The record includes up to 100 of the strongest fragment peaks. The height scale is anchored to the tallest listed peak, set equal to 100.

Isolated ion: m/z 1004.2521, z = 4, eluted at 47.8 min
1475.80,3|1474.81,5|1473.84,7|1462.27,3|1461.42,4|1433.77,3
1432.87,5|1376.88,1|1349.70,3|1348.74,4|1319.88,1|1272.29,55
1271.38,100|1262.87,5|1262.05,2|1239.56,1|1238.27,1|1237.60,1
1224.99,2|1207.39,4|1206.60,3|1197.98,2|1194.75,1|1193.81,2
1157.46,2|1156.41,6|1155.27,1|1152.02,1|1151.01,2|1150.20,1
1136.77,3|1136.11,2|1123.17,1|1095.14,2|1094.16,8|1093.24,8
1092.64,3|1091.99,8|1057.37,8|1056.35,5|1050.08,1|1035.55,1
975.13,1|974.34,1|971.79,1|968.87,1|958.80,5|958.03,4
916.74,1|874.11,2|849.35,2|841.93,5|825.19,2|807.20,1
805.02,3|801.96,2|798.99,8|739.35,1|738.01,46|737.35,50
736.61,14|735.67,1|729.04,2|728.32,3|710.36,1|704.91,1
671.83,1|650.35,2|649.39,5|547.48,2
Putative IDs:
1. [iTRAQ8plex]-GAETLQAEEDPGHM[Oxidation]EPVAQTEPPEGPFLSPTK[iTRAQ8plex], 98%
Modified residues: an iTRAQ 8-plex tag on the N-terminus, oxidation on M14 and an iTRAQ 8-plex tag on K32
Molecular formula: C161[13C]14H273N43[15N]2O60S
Calculated monoisotopic mass: 4012.9826 Da
Precursor error: -0.8 ppm
Intensity explained: 46%
Backbone bonds with an ion: 8 of 31
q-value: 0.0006
Measured neutral mass: 4012.979 Da
Ion assignments:
649.39 → y3
650.35 → y3 isotope
736.61 → y4
737.35 → y11^2
1091.99 → b18^2
1206.60 → b20^2
1271.38 → b21^2
1348.74 → b10
1349.70 → b10 isotope
1432.87 → b24^2
1461.42 → b25^2
1473.84 → y11
1474.81 → y11 isotope

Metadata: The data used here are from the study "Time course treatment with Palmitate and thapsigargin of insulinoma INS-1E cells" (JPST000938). The sample was sourced from Rattus rattus. The sample: material: INS-1E insulinoma cells; strain: INS-1E. Proteolysis was carried out with trypsin. Instrument: LTQ Orbitrap Velos; fragmentation: CID. Low-resolution MS/MS; allow 0.5 m/z on fragment masses.